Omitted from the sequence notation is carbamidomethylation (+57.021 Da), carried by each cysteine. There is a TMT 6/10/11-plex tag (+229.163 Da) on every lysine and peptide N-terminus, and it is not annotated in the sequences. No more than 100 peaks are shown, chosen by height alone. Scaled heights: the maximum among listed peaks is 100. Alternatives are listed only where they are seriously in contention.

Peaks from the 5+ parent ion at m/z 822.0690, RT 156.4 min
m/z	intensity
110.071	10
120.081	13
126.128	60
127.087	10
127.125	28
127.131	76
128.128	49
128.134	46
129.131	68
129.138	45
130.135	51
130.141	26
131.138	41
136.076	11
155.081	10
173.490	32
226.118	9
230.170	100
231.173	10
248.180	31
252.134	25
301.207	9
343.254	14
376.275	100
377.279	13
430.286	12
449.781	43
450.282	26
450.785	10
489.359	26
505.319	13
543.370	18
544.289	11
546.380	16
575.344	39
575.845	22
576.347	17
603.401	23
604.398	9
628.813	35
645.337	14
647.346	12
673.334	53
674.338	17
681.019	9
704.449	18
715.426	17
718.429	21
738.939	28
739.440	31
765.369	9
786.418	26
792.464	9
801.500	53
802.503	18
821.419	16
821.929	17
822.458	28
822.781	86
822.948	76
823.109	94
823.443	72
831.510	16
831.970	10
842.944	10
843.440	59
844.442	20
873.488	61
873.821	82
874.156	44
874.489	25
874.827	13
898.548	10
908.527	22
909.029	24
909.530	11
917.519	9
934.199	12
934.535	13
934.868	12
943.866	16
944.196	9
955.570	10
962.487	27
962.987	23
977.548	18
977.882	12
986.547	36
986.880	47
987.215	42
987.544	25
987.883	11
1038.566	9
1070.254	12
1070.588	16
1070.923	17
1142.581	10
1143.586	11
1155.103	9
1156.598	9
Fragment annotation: 376.275 [y1 +K] | 489.359 [y2 +L] | 603.401 [y3 +N] | 704.449 [y4 +T] | 801.500 [y5 +P] | 898.548 [y6 +P] | 449.781 [y6 2+] | 955.570 [y7 +G] | 575.344 [y9 2+ +PP] | 301.207 [b1 +A] | 544.289 [b3 +EN] | 673.334 [b4 +E] | 786.418 [b5 +I] | 843.440 [b6 +G] | 1142.581 [b9 +IGE] | 873.488 [b21 3+] | 986.547 [b24 3+ +PIE] | 1070.254 [b27 3+ +PPG] | 645.337 [a4] | 127.087 [internal-PG-CO] | 155.081 [internal-PG] | 252.134 [internal-PPG] | 230.170 [tag ion] | 126.128 [reporter ion] | 127.125 [reporter ion] | 127.131 [reporter ion] | 128.128 [reporter ion] | 128.134 [reporter ion] | 129.131 [reporter ion] | 129.138 [reporter ion] | 130.135 [reporter ion] | 130.141 [reporter ion] | 131.138 [reporter ion] | 231.173 [tag ion isotope] | 377.279 [y1 isotope] | 450.282 [y6 2+ isotope] | 450.785 [y6 2+ 2nd isotope] | 575.845 [y9 2+ isotope] | 576.347 [y9 2+ 2nd isotope] | 604.398 [y3 isotope] | 674.338 [b4 isotope] | 802.503 [y5 isotope] | 844.442 [b6 isotope] | 873.821 [b21 3+ isotope] | 874.156 [b21 3+ 2nd isotope] | 874.489 [b21 3+ 3rd isotope] | 986.880 [b24 3+ isotope] | 987.215 [b24 3+ 2nd isotope] | 987.544 [b24 3+ 3rd isotope] | 1070.588 [b27 3+ isotope] | 1070.923 [b27 3+ 2nd isotope] | 1143.586 [b9 isotope]
Rank 1: AENEIGIGEPSLPSRPVVAKDPIEPPGPPTNLK (confident, 99%)
Molecular formula: C176[13C]12H308N43[15N]3O55
Calculated mass: 4105.3032 Da
Error: +1.3 ppm
Neutral mass: 4105.309 Da

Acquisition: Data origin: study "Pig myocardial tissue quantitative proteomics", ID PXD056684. The origin of the sample is Sus scrofa domesticus. Sample details: strain: Large White; material: myocardial tissue. The proteins underwent trypsin digestion. The peptide ions were fragmented by HCD; the mass spectrometer was Orbitrap Fusion.